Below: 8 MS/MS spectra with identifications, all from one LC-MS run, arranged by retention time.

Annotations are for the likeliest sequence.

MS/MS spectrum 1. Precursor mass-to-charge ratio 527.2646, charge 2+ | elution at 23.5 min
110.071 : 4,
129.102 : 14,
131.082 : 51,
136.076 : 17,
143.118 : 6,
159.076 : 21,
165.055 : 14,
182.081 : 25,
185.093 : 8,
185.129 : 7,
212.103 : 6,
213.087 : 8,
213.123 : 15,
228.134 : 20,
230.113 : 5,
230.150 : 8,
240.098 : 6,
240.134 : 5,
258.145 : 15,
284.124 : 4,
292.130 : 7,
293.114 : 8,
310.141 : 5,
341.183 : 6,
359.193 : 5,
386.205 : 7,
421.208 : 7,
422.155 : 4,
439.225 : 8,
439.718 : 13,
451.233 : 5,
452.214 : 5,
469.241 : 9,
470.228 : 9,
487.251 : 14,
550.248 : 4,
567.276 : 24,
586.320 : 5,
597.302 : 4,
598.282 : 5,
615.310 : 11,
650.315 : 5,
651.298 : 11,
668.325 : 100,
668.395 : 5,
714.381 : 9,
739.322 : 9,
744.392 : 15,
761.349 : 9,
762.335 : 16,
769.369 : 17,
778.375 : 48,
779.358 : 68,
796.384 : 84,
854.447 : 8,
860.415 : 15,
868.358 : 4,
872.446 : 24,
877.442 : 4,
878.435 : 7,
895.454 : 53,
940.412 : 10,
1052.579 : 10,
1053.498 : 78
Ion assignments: y1 +Y = 182.081, y2 +Q = 310.141, y4 +KE = 567.276, y5 +T = 668.325, y6 +Q = 796.384, y7 +V = 895.454, b2 +SA = 159.076, b3 +V = 258.145, b4 +Q = 386.205, b5 +T = 487.251, b7 +KE = 744.392, b8 +Q = 872.446, y2-18 = 292.130, y2-17 = 293.114, y3-17 = 422.155, y4-17 = 550.248, y5-18 = 650.315, y5-17 = 651.298, y6-18 = 778.375, y6-17 = 779.358, y7-18 = 877.442, y7-18^2 = 439.225, y7-17^2 = 439.718, b3-18 = 240.134, b5-18 = 469.241, b5-17 = 470.228, a2 = 131.082, a3 = 230.150, internal QT-18 = 212.103, internal VQ = 228.134, internal QT = 230.113, internal TKE-18 = 341.183, internal TKE = 359.193, Imm-Y = 136.076
Possible peptides:
* SAVQTKEQY (very high)

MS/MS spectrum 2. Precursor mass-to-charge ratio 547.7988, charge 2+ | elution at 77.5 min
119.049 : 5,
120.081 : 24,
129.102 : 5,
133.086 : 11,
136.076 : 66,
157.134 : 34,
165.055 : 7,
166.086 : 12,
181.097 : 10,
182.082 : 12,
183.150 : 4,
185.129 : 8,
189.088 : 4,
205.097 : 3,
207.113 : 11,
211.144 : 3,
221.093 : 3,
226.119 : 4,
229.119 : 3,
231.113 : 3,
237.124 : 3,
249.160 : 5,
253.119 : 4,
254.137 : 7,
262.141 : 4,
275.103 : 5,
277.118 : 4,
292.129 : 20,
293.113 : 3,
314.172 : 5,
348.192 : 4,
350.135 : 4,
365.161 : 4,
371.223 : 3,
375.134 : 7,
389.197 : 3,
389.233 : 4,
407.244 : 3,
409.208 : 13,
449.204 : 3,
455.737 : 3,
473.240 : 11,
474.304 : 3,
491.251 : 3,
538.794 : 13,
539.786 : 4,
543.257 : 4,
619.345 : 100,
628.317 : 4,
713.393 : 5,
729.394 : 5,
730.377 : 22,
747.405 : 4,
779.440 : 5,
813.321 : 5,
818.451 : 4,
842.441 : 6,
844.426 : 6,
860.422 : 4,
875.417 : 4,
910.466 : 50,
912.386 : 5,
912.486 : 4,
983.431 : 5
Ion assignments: y2 +DK = 262.141, y3 +F = 409.208, y5 +PL = 619.345, y6 +Q = 747.405, y7 +Y = 910.466, y7^2 = 455.737, b2 +AL = 185.129, b3 +Y = 348.192, y1-18 = 129.102, y6-18 = 729.394, y6-17 = 730.377, a2 = 157.134, p-18^2 = 538.794, internal PL-28 = 183.150, internal PL = 211.144, internal QP = 226.119, internal YQ = 292.129, internal PLFD = 473.240, Imm-F = 120.081, Imm-Y = 136.076
Possible peptides:
* ALYQPLFDK (high)

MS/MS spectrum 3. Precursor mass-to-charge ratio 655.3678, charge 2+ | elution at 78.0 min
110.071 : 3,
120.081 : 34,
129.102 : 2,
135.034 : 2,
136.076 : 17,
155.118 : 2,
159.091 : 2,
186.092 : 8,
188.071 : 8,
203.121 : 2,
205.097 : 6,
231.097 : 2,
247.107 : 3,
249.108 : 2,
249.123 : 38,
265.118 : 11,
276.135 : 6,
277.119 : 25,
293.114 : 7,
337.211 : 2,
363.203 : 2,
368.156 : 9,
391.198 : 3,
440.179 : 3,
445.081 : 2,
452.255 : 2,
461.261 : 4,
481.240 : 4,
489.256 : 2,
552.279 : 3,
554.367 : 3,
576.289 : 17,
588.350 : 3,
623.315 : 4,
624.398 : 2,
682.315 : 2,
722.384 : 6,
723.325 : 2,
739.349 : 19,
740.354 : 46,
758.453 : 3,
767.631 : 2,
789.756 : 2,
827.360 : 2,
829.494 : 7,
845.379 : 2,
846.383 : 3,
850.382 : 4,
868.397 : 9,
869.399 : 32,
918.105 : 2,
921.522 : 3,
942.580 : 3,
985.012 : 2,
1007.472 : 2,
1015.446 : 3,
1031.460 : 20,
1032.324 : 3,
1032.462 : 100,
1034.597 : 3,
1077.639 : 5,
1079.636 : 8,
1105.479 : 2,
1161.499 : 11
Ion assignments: y1 +W = 205.097, y2 +A = 276.135, y5 +KAI = 588.350, y7 +AV = 758.453, y8 +A = 829.494, y9 +L = 942.580, y10 +H = 1079.636, b2 +TE = 231.097, b3 +H = 368.156, b4 +L = 481.240, b5 +A = 552.279, b6 +A = 623.315, b7 +V = 722.384, b9 +KA = 921.522, b9^2 = 461.261, b10 +I = 1034.597, b9-18^2 = 452.255, Imm-H = 110.071, Imm-W = 159.091
Possible peptides:
* TEHLAAVKAIAW (high)
Probable co-eluting peptide: FEYEYSQRW (2+, m/z 654.29): b2 = 277.119, b3 = 440.179, y3 = 489.256, y4 = 576.289, y5 = 739.349, y6 = 868.397, y7 = 1031.460

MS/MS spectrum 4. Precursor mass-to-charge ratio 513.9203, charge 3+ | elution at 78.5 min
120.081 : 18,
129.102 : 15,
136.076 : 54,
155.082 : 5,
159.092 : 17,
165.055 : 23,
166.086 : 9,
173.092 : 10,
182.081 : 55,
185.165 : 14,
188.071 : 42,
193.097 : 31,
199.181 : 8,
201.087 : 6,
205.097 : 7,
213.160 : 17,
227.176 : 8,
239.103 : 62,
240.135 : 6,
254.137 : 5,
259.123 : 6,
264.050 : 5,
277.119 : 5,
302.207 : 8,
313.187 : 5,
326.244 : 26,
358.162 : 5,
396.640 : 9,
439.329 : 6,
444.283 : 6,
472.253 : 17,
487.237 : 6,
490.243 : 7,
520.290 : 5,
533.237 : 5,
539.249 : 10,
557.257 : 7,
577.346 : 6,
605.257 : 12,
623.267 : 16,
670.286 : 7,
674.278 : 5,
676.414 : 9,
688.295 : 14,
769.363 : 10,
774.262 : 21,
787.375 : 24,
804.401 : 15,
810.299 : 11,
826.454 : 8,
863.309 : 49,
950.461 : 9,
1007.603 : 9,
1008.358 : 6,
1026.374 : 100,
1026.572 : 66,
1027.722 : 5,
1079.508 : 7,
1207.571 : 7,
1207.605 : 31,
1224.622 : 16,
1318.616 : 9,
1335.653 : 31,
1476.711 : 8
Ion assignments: y1 +W = 205.097, y6 = 804.401, b5 = 623.267, b8^2 +ISR = 490.243, b10 +LD = 1207.605, b11 +Q = 1335.653, y6-17 = 787.375, b2-18 = 240.135, b5-18 = 605.257, b11-17 = 1318.616, internal SRLD = 472.253, Imm-Y = 136.076, Imm-W = 159.092
Possible peptides:
* KEYDSISRLDQW (high)

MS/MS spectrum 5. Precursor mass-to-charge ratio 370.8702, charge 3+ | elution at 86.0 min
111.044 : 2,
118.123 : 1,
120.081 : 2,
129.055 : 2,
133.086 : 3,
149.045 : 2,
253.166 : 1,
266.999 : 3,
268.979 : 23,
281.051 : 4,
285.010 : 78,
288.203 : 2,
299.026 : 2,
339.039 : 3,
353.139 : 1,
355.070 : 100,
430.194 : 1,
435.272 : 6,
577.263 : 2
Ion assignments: y3 +LRF = 435.272, b4 = 430.194, b5 +F = 577.263, Imm-F = 120.081
Possible peptides:
* KEGDFVLRF (high)

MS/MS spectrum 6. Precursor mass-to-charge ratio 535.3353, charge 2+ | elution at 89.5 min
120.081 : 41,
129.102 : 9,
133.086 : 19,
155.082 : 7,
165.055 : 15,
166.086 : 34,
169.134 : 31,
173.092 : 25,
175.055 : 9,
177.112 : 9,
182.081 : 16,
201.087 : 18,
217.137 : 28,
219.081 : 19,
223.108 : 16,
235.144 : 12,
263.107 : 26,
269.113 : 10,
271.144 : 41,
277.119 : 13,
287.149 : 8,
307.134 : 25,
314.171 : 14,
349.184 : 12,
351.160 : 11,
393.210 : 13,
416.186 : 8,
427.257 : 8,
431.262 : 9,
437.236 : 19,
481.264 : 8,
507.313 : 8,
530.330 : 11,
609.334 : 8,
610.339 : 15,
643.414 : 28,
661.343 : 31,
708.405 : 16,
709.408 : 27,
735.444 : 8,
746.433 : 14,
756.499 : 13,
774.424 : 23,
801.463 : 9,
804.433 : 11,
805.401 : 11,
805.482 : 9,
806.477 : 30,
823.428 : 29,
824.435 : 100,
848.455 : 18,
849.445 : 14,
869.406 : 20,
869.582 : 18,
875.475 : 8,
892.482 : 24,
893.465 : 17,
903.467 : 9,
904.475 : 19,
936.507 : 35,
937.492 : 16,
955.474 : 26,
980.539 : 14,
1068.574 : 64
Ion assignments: y4 = 431.262, y5 +V = 530.330, y6 +L = 643.414, y7 +L = 756.499, y8 +L = 869.582, b2 +AE = 201.087, b3 +L = 314.171, b4 +L = 427.257, a2 = 173.092
Possible peptides:
* AELLLVGNKL (high)

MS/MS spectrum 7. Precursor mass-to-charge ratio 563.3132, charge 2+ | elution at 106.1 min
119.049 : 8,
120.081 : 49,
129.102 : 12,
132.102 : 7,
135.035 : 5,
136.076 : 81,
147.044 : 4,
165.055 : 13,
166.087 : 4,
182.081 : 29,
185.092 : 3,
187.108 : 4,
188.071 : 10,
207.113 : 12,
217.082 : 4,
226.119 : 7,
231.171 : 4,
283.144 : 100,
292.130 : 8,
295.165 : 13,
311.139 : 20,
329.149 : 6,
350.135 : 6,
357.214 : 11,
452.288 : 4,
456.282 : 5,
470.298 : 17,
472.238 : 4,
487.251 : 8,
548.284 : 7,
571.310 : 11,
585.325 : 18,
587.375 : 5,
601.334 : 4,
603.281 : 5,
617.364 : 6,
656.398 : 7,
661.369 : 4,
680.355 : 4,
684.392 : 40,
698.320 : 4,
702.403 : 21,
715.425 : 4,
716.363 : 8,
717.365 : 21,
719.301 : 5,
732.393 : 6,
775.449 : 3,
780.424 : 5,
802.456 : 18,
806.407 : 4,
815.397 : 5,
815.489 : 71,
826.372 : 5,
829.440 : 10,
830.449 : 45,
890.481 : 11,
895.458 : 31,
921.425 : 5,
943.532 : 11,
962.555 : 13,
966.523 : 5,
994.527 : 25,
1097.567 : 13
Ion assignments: y1 +I = 132.102, y2 +V = 231.171, y5 +KID = 587.375, y6 +D = 702.403, y7 +L = 815.489, y8 +F = 962.555, b2 +YF = 311.139, b6 = 780.424, b7 +D = 895.458, b8 +V = 994.527, y6-18 = 684.392, a2 = 283.144, a8 = 966.523, internal LDK = 357.214, internal KIDV = 456.282, internal LDKI = 470.298, internal DKID = 472.238, Imm-F = 120.081, Imm-Y = 136.076
Possible peptides:
* YFLDKIDVI (very high)

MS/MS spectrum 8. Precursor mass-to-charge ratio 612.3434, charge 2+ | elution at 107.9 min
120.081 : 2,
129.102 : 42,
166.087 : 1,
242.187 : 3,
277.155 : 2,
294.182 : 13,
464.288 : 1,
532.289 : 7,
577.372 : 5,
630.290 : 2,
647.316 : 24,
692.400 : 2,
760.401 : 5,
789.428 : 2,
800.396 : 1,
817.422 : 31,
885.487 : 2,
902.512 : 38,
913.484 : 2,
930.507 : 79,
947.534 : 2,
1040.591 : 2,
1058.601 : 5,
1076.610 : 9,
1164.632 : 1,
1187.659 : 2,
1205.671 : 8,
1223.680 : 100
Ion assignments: y1 +F = 166.087, y2 +K = 294.182, y4 +GL = 464.288, y5 +L = 577.372, y6 +D = 692.400, b4 = 532.289, b5 +D = 647.316, b6 +L = 760.401, b7 +G = 817.422, b8 +L = 930.507, b9 +K = 1058.601, y2-17 = 277.155, b5-17 = 630.290, b7-17 = 800.396, b8-17 = 913.484, b9-18 = 1040.591, a7 = 789.428, a8 = 902.512, p = 1223.680, internal LK = 242.187, Imm-F = 120.081
Possible peptides:
* RFLDDLGLKF (very high)

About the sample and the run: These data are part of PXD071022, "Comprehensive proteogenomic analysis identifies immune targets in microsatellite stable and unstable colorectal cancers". Sample: Homo sapiens. Sample details: material: primary tumor tissue (sigmoid colon); clinical group: colon adenocarcinoma; extract: HLA class I peptides (W6/32 immunoprecipitation). Protease: none. Measurements were performed with Orbitrap Ascend as the instrument.